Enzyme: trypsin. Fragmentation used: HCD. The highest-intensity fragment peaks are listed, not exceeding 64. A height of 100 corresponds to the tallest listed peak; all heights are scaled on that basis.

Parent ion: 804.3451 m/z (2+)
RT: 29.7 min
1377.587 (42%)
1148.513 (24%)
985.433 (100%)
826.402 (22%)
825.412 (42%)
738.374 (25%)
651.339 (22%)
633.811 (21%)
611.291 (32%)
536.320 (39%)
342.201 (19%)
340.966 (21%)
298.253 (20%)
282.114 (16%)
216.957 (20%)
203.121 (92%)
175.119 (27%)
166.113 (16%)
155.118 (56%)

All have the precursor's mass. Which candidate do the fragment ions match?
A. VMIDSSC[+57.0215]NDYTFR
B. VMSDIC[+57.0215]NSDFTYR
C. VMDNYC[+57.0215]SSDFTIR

C = VMDNYC[+57.0215]SSDFTIR. The number of matched b and y ions is 2 for A, 2 for B and 8 for C.

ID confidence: 0.99
Fragment assignments: y1 = 175.119, a2 = 203.121, y4 = 536.320, y5 = 651.339, y6 = 738.374, y7 = 825.412, y8 = 985.433, y9 = 1148.513, y11 = 1377.587